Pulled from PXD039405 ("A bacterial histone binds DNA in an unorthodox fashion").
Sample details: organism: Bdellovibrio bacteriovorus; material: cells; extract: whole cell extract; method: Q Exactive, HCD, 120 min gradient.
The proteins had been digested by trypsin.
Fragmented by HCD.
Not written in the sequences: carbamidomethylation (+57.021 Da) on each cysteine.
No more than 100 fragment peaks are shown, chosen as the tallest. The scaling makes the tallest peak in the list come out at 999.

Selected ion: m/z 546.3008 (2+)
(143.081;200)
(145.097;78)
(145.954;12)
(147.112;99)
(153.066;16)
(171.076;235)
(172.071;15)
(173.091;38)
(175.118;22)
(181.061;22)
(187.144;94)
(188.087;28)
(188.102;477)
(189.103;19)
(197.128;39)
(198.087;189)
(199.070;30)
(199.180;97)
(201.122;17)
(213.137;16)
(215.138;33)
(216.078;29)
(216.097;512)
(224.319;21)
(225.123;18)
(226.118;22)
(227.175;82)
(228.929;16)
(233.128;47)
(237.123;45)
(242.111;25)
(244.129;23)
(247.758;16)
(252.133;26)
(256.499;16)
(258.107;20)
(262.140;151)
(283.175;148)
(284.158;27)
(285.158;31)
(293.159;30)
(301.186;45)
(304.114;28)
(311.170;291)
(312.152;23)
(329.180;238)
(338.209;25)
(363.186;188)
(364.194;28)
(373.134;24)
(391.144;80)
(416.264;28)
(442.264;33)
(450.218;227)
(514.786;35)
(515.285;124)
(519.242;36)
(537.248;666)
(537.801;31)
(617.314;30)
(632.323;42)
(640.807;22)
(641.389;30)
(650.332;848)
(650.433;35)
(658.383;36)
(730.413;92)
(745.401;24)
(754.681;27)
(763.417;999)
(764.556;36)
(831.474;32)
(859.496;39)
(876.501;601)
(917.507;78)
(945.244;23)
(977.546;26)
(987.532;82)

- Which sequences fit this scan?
  NTLLLSSTDK
Certainty: 0.99

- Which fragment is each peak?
  y7 763.417, y6 650.332, y5 537.248, y8 876.501, b2 216.097, a2 188.102, b3-H2O 311.170, b3 329.180, y4 450.218, b2-H2O 198.087, y3 363.186, y2 262.140, y1 147.112, internal LL-CO 199.180, internal TL-CO 187.144, internal LL 227.175, internal SSTD 391.144, a3 301.186, y6-H2O 632.323, internal TL-H2O 197.128, y5-H2O 519.242, b4 442.264, internal TL 215.138, b2-NH3 199.070, internal STD 304.114, y9 977.546, y7-H2O 745.401, b3-NH3 312.152, y2-H2O 244.129, internal LS 201.122

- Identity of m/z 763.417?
  Ion y7 is the peak at m/z 763.417: the last 7 residues (LLSSTDK), charge 1+.